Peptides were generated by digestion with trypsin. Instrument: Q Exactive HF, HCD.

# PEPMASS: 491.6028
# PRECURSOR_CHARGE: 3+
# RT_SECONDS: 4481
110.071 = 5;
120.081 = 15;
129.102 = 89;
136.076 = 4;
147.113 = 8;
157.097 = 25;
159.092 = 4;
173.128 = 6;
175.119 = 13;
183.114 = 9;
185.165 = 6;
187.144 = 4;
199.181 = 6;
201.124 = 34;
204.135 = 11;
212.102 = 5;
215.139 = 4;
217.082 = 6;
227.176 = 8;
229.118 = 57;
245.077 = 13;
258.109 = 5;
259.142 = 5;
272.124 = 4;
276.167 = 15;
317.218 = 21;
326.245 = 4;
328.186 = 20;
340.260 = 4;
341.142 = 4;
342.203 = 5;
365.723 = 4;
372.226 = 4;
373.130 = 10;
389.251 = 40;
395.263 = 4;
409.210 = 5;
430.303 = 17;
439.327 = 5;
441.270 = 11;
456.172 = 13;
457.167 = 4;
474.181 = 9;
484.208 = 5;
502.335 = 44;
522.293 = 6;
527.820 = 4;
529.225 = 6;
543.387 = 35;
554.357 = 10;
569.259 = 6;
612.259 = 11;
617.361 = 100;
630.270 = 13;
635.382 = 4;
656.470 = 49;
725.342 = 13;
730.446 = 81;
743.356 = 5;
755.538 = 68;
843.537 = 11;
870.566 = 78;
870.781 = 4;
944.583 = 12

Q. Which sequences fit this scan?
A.
* GVDEQTIIDILTR (secure, 99%)

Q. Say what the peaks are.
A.
a(2): 129.102
b(2): 157.097
y(1): 175.119
int TI-CO: 187.144
int II-CO: 199.181
int TI: 215.139
int DE-CO: 217.082
int II: 227.176
int DE: 245.077
int EQ: 258.109
y(2)-NH3: 259.142
b(3): 272.124
y(2): 276.167
int IID: 342.203
y(6)^2: 365.723
y(3)-NH3: 372.226
y(3): 389.251
int DEQT: 474.181
y(4): 502.335
y(9)-H2O^2: 527.820
b(5): 529.225
b(6)-H2O: 612.259
y(5): 617.361
b(6): 630.270
b(7)-H2O: 725.342
y(6): 730.446
b(7): 743.356
y(7): 843.537
y(8): 944.583
Looks chimeric with: IDVLLLLGK/2 at m/z 492.33, with y(1) 147.113, y(2) 204.135, b(2) 229.118, y(3) 317.218, b(3) 328.186, y(4) 430.303, b(4) 441.270, y(5) 543.387, b(5) 554.357, y(6) 656.470, y(7) 755.538, y(8) 870.566